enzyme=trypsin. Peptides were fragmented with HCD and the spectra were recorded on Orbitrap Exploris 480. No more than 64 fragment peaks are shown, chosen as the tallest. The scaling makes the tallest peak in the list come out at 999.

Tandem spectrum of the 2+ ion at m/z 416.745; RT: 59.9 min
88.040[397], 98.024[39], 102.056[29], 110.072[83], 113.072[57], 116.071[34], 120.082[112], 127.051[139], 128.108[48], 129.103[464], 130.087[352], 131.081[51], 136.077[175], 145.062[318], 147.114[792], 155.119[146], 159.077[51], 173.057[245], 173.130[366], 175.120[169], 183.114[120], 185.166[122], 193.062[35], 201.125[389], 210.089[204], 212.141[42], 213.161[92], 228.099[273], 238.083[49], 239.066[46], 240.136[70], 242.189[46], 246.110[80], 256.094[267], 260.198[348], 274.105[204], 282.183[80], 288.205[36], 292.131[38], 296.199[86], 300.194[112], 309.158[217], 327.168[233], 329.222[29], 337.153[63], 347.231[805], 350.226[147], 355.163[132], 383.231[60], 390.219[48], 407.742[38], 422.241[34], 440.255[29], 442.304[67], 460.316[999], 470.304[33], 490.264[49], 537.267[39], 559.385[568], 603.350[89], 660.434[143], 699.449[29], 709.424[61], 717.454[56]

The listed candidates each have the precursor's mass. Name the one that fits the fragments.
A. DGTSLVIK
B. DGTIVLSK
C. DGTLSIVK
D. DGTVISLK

The answer is D. A count of matched b and y ions gives 7 for A, 7 for B, 6 for C and 9 for D.

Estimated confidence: 0.99
Interpreted peaks:
| m/z | ion |
|---|---|
| 147.114 | y1 |
| 260.198 | y2 |
| 347.231 | y3 |
| 460.316 | y4 |
| 559.385 | y5 |
| 660.434 | y6 |
| 717.454 | y7 |
| 173.057 | b2 |
| 274.105 | b3 |
| 129.103 | y1-H2O |
| 130.087 | y1-NH3 |
| 242.189 | y2-H2O |
| 329.222 | y3-H2O |
| 442.304 | y4-H2O |
| 699.449 | y7-H2O |
| 350.226 | y7-H2O 2+ |
| 256.094 | b3-H2O |
| 355.163 | b4-H2O |
| 88.040 | a1 |
| 145.062 | a2 |
| 246.110 | a3 |
| 407.742 | prec-H2O 2+ |
| 131.081 | internal GT-CO |
| 159.077 | internal GT |
| 173.130 | internal TV-CO |
| 183.114 | internal TV-H2O |
| 185.166 | internal VI-CO |
| 201.125 | internal TV |
| 213.161 | internal VI |
| 282.183 | internal VIS-H2O |
| 300.194 | internal VIS |